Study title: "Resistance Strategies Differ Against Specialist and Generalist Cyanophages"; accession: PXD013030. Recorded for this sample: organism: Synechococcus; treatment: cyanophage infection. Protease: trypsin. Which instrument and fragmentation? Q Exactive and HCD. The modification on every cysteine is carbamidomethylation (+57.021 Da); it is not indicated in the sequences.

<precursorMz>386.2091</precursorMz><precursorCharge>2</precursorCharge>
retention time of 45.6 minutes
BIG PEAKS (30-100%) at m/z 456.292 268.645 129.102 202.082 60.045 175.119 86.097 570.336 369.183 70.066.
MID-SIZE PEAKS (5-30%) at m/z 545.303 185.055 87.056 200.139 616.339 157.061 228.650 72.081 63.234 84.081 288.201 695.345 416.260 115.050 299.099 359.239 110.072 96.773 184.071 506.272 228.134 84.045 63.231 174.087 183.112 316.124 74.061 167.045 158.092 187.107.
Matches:
1. SNNPALR (very high, 99%)
Modified residues: none
Calculated mass: 770.4035 Da
Mass error: +0.2 ppm
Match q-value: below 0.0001
Residues the ladder does not order: S1-N2
Peak assignments: 60.045 a1, 70.066 Imm-P, 86.097 Imm-L/I, 87.056 Imm-N, 158.092 y1-NH3, 174.087 a2, 175.119 y1, 184.071 b2-H2O, 185.055 b2-NH3, 202.082 b2, 228.650 y4++, 288.201 y2, 299.099 b3-NH3, 316.124 b3, 359.239 y3, 456.292 y4, 570.336 y5